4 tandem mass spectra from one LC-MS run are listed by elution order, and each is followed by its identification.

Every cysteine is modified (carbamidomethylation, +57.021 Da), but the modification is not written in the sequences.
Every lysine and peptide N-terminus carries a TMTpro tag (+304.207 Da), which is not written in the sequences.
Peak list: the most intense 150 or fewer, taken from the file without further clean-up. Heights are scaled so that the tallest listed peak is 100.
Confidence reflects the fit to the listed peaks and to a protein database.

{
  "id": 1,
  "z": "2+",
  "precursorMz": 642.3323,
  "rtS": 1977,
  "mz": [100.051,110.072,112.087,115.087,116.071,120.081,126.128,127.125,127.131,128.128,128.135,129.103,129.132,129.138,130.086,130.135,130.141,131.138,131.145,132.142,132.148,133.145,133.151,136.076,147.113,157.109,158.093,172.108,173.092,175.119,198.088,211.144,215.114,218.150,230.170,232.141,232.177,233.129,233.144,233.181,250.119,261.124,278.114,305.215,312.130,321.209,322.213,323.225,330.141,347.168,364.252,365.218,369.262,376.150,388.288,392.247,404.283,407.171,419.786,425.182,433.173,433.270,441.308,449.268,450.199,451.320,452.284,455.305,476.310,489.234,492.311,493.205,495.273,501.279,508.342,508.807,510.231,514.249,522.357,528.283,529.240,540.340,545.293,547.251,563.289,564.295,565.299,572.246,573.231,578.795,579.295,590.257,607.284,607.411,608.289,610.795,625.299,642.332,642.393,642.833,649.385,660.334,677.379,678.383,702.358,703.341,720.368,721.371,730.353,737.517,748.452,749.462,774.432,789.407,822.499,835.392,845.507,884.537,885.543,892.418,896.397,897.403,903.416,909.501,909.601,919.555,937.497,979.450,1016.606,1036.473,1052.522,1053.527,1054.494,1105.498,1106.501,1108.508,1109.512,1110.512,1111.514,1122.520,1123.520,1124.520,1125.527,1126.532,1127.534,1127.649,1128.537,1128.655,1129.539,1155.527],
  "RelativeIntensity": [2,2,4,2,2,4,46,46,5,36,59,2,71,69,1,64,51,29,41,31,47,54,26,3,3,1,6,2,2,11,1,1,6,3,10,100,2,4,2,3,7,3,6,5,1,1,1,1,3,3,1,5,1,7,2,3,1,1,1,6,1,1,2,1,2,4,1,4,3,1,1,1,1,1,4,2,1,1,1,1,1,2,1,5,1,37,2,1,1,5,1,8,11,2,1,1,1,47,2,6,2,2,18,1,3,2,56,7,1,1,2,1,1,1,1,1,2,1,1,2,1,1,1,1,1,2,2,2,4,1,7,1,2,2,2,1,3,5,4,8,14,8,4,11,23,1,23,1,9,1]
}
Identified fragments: 175.12 y_1 +R; 232.14 y_2 +G; 347.17 y_3 +D; 510.23 y_4 +Y; 607.28 y_5 +P; 720.37 y_6 +L; 835.39 y_7 +D; 892.42 y_8 +G; 392.25 b_1 +S; 449.27 b_2 +G; 564.30 b_3 +D; 677.38 b_4 +L; 774.43 b_5 +P; 937.50 b_6 +Y; 1052.52 b_7 +D; 157.11 y_1-H2O; 158.09 y_1-NH3; 215.11 y_2-NH3; 330.14 y_3-NH3; 493.21 y_4-NH3; 590.26 y_5-NH3; 702.36 y_6-H2O; 703.34 y_6-NH3; 364.25 a_1; 649.39 a_4; 909.50 a_6; 642.33 p 2+; 211.14 int LP; 233.13 int PY-CO; 261.12 int PY; 376.15 int PYD; 433.17 int PYDG; 489.23 int DLPY; 112.09 imm R-NH3; 136.08 imm Y; 305.22 tag ion; 126.13 reporter; 127.13 reporter; 127.13 reporter; 128.13 reporter; 128.14 reporter; 129.13 reporter; 129.14 reporter; 130.14 reporter; 130.14 reporter; 131.14 reporter; 131.15 reporter; 132.14 reporter; 132.15 reporter; 133.15 reporter; 133.15 reporter; 233.14 y_2 isotope; 565.30 b_3 isotope; 608.29 y_5 isotope; 642.83 p 2+ isotope; 678.38 b_4 isotope; 721.37 y_6 isotope; 1053.53 b_7 isotope
Best hit: SGDLPYDGR (almost certain)
Monoisotopic mass: 1282.6478 Da | Explained intensity: 79% | Source protein: Lipolysis-stimulated lipoprotein receptor (LSR, Q86X29) | Protein positions: 581-589 | Observed mass: 1282.650 Da

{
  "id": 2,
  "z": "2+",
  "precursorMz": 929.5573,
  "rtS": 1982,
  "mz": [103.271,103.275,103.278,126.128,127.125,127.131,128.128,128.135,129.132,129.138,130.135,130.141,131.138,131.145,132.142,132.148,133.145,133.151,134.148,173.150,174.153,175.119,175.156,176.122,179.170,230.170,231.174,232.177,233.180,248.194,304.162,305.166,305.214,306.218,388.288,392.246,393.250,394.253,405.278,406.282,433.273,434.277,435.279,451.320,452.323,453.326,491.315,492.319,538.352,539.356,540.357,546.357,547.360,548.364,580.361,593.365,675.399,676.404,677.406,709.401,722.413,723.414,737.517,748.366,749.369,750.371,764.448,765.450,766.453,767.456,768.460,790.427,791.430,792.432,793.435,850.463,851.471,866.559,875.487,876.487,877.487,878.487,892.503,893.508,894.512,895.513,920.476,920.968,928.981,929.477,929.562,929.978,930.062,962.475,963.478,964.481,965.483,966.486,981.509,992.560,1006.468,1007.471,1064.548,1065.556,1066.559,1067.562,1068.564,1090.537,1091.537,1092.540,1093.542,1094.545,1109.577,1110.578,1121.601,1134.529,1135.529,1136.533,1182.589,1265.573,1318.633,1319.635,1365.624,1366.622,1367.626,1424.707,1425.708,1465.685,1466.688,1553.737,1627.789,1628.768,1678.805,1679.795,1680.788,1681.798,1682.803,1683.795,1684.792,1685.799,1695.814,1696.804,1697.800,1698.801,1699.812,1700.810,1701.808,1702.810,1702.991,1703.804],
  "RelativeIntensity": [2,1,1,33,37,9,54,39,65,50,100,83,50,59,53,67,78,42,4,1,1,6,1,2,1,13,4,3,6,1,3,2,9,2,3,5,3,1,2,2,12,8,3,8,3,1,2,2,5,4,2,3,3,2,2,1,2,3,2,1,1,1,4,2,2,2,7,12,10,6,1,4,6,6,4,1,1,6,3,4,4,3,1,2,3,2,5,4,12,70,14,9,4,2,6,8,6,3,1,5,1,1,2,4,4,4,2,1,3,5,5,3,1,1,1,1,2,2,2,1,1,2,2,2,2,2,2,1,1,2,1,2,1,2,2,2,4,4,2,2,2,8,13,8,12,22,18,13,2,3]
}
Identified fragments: 451.32 y_1 +K; 580.36 y_2 +E; 709.40 y_3 +E; 992.56 y_6 +PSV; 1121.60 y_7 +E; 737.52 b_1 +K; 866.56 b_2 +E; 877.49 y_5-H2O; 929.56 p 2+; 305.21 tag ion; 126.13 reporter; 127.13 reporter; 127.13 reporter; 128.13 reporter; 128.14 reporter; 129.13 reporter; 129.14 reporter; 130.14 reporter; 130.14 reporter; 131.14 reporter; 131.15 reporter; 132.14 reporter; 132.15 reporter; 133.15 reporter; 133.15 reporter; 134.15 reporter; 306.22 tag ion isotope; 452.32 y_1 isotope; 453.33 y_1 2nd isotope; 878.49 y_5-H2O isotope; 930.06 p 2+ isotope
Best hit: KEPSVEEK (highly likely)
Monoisotopic mass: 1857.1029 Da | Explained intensity: 64% | Source protein: Hepatoma-derived growth factor-related protein 2 (HDGFL2, Q7Z4V5) | Protein positions: 467-474 | Observed mass: 1857.100 Da

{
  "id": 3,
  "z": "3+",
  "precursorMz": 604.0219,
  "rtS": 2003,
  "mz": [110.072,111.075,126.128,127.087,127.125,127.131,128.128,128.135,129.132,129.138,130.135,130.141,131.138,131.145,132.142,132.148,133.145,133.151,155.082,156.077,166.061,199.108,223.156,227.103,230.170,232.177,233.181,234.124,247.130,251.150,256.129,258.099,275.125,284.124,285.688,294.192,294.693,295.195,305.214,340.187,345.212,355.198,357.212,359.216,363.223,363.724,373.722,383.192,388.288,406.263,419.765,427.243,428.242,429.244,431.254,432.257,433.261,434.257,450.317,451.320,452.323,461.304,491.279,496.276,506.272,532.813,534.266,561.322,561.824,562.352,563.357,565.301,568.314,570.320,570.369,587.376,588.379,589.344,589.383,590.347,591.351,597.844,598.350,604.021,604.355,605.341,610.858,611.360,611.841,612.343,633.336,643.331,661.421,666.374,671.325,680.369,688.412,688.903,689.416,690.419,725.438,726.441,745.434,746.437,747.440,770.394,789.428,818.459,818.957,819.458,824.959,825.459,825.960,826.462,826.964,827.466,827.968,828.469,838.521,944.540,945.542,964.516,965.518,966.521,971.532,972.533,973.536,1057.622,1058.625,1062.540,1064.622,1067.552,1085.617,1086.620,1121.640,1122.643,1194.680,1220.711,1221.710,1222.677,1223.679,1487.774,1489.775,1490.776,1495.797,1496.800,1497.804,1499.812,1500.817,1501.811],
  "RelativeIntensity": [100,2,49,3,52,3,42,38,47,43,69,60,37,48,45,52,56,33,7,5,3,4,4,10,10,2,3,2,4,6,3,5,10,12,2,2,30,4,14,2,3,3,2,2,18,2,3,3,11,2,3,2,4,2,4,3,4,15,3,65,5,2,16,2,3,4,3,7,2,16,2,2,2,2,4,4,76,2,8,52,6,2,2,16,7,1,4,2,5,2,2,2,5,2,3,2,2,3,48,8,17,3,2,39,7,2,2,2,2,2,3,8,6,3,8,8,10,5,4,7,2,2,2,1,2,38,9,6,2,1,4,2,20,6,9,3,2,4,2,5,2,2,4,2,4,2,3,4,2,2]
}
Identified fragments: 451.32 y_1 +K; 588.38 y_2 +H; 294.69 y_2 2+; 725.44 y_3 +H; 363.22 y_3 2+; 838.52 y_4 +L; 419.77 y_4 2+; 1064.62 y_6 +PE; 532.81 y_6 2+; 1121.64 y_7 +G; 561.32 y_7 2+; 1220.71 y_8 +V; 610.86 y_8 2+; 688.90 y_10 2+ +GV; 434.26 b_1 +E; 491.28 b_2 +G; 590.35 b_3 +V; 689.42 b_4 +V; 746.44 b_5 +G; 972.53 b_7 +PE; 1085.62 b_8 +L; 1222.68 b_9 +H; 611.84 b_9 2+; 680.37 b_10 2+ +H; 570.37 y_2-H2O; 406.26 a_1; 562.35 a_3; 661.42 a_4; 944.54 a_7; 1057.62 a_8; 1194.68 a_9; 604.02 p 3+; 127.09 int GP-CO; 155.08 int GP; 199.11 int PE-CO; 223.16 int LH-CO; 227.10 int PE; 247.13 int HH-CO; 251.15 int LH; 275.13 int HH; 284.12 int GPE; 340.19 int PEL; 383.19 int VGPE; 110.07 imm H; 305.21 tag ion; 126.13 reporter; 127.13 reporter; 127.13 reporter; 128.13 reporter; 128.14 reporter; 129.13 reporter; 129.14 reporter; 130.14 reporter; 130.14 reporter; 131.14 reporter; 131.15 reporter; 132.14 reporter; 132.15 reporter; 133.15 reporter; 133.15 reporter; 111.08 imm H isotope; 295.20 y_2 2+ isotope; 363.72 y_3 2+ isotope; 452.32 y_1 isotope; 561.82 y_7 2+ isotope; 563.36 a_3 isotope; 589.38 y_2 isotope; 591.35 b_3 isotope; 604.36 p 3+ isotope; 611.36 y_8 2+ isotope; 612.34 b_9 2+ isotope; 690.42 b_4 isotope; 726.44 y_3 isotope; 747.44 b_5 isotope; 945.54 a_7 isotope; 973.54 b_7 isotope; 1058.63 a_8 isotope; 1086.62 b_8 isotope; 1122.64 y_7 isotope; 1221.71 y_8 isotope; 1223.68 b_9 isotope
Best hit: EGVVGPELHHK (almost certain)
Monoisotopic mass: 1809.0394 Da | Explained intensity: 87% | Source protein: Plectin (PLEC, Q15149) | Protein positions: 2893-2903 | Observed mass: 1809.044 Da

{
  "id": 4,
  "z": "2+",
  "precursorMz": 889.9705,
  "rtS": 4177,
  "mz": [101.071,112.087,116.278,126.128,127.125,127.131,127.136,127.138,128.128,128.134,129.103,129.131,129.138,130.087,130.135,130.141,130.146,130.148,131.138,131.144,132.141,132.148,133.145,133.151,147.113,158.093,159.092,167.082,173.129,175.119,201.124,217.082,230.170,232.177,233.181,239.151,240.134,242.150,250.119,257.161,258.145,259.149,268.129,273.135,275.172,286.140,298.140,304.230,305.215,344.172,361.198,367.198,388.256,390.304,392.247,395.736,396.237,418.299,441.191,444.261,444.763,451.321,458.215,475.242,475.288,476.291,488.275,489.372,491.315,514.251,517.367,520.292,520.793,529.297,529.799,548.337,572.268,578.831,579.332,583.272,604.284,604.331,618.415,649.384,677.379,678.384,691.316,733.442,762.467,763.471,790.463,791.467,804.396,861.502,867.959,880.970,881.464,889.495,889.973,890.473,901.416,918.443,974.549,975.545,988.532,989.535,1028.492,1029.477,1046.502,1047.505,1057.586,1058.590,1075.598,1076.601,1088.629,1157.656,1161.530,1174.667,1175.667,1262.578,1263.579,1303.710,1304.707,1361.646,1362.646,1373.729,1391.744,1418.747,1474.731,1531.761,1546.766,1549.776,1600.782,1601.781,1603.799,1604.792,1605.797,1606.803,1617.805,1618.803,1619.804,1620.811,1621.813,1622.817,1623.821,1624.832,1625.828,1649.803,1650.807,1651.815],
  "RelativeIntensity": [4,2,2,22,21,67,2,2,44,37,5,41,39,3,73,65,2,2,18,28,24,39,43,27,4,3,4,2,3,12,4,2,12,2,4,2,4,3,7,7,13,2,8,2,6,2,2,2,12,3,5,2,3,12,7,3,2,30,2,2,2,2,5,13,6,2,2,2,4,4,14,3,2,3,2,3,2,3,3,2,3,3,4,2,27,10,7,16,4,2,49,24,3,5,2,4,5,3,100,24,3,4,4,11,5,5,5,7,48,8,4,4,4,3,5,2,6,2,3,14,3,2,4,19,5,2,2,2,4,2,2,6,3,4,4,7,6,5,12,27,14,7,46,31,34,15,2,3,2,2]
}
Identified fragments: 175.12 y_1 +R; 361.20 y_2 +W; 475.24 y_3 +N; 604.28 y_4 +E; 691.32 y_5 +S; 804.40 y_6 +I; 918.44 y_7 +N; 1046.50 y_8 +Q; 1161.53 y_9 +D; 1262.58 y_10 +T; 1361.65 y_11 +V; 418.30 b_1 +L; 517.37 b_2 +V; 618.42 b_3 +T; 733.44 b_4 +D; 861.50 b_5 +Q; 975.55 b_6 +N; 1088.63 b_7 +I; 1175.67 b_8 +S; 1304.71 b_9 +E; 1418.75 b_10 +N; 158.09 y_1-NH3; 344.17 y_2-NH3; 458.22 y_3-NH3; 901.42 y_7-NH3; 1028.49 y_8-H2O; 1029.48 y_8-NH3; 572.27 y_9-H2O 2+; 1157.66 b_8-H2O; 390.30 a_1; 489.37 a_2; 880.97 p-H2O 2+; 881.46 p-NH3 2+; 889.97 p 2+; 173.13 int VT-CO; 201.12 int VT; 217.08 int TD; 101.07 imm Q; 112.09 imm R-NH3; 159.09 imm W; 305.22 tag ion; 126.13 reporter; 127.13 reporter; 127.13 reporter; 127.14 reporter; 127.14 reporter; 128.13 reporter; 128.13 reporter; 129.13 reporter; 129.14 reporter; 130.14 reporter; 130.14 reporter; 130.15 reporter; 130.15 reporter; 131.14 reporter; 131.14 reporter; 132.14 reporter; 132.15 reporter; 133.15 reporter; 133.15 reporter; 890.47 p 2+ isotope; 1047.51 y_8 isotope; 1263.58 y_10 isotope; 1362.65 y_11 isotope
Best hit: LVTDQNISENWR (almost certain)
Monoisotopic mass: 1777.9284 Da | Explained intensity: 65% | Source protein: Low molecular weight phosphotyrosine protein phosphatase (ACP1, P24666) | Protein positions: 30-41 | Observed mass: 1777.926 Da

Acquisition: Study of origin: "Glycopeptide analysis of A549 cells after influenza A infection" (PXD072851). Host proteins cross-linked to influenza A haemagglutinin were knocked down by siRNA in A549 cells, and the effect on the host proteome and on haemagglutinin glycosylation after infection was measured. Full proteome and glycopeptide-enriched samples were TMT-labelled, pooled and pre-fractionated before LC-MS/MS; these runs are full-proteome fractions of one TMT set. The sample: organism: Homo sapiens; influenza A virus; strain: A549; material: cells; fraction: F14. The protease used was trypsin. Which fragmentation method? HCD.